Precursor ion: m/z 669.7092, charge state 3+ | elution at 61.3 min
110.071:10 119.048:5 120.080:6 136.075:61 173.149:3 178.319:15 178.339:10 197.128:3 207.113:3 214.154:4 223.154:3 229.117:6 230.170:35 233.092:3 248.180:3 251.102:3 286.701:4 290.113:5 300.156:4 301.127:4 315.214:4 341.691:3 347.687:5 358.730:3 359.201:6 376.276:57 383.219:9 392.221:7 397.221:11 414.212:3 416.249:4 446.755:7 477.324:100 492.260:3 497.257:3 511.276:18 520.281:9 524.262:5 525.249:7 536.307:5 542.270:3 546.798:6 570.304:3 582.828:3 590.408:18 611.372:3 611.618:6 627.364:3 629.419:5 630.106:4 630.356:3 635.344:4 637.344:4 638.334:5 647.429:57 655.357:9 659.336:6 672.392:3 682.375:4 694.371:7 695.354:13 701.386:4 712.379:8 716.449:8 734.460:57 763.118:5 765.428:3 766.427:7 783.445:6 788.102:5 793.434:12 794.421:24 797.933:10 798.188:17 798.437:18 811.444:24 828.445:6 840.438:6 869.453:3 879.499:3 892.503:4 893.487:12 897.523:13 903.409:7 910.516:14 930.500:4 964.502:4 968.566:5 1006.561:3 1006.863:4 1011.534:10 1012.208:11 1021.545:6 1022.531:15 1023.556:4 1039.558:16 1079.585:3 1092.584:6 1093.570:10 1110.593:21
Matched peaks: 376.276 = y1 +K[+229.1629], 477.324 = y2 +T, 590.408 = y3 +L, 647.429 = y4 +G, 734.460 = y5 +S, 897.523 = y6 +Y, 968.566 = y7 +A, 542.270 = b4, 655.357 = b5 +L, 712.379 = b6 +G, 811.444 = b7 +V, 910.516 = b8 +V, 1039.558 = b9 +E, 520.281 = b9++, 1110.593 = b10 +A, 286.701 = y3-H2O++, 629.419 = y4-H2O, 315.214 = y4-H2O++, 716.449 = y5-H2O, 358.730 = y5-H2O++, 1079.585 = y8-H2O, 524.262 = b4-H2O, 525.249 = b4-NH3, 638.334 = b5-NH3, 694.371 = b6-H2O, 695.354 = b6-NH3, 347.687 = b6-H2O++, 793.434 = b7-H2O, 794.421 = b7-NH3, 397.221 = b7-H2O++, 892.503 = b8-H2O, 893.487 = b8-NH3, 446.755 = b8-H2O++, 1021.545 = b9-H2O, 1022.531 = b9-NH3, 511.276 = b9-H2O++, 1092.584 = b10-H2O, 1093.570 = b10-NH3, 546.798 = b10-H2O++, 214.154 = a2, 627.364 = a5, 229.117 = internal VE, 233.092 = internal YS-H2O, 251.102 = internal YS, 300.156 = internal VEA, 301.127 = internal YH, 414.212 = internal LYH, 110.071 = imm. H, 136.075 = imm. Y, 230.170 = tag ion
First choice: QLYHLGVVEAYSGLTK[+229.1629]
Chance of being right: 99%
Modifications: a TMT 6/10/11-plex tag on K16 | Elemental formula: C90[13C]4H148N21[15N]O26 | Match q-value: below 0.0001 | Measured neutral mass: 2006.106 Da | Order not fixed by the main ion series: Q1-H4

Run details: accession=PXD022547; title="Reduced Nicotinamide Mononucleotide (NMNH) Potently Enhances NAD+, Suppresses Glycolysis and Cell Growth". The sample was taken from Homo sapiens. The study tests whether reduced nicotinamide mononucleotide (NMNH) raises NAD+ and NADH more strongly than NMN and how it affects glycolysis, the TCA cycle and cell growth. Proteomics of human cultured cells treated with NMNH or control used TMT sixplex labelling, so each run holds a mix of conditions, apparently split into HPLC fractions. Sample conditions: material: cultured cells. Digest: trypsin. Fragmentation was carried out by HCD, with Orbitrap Fusion Lumos as the instrument.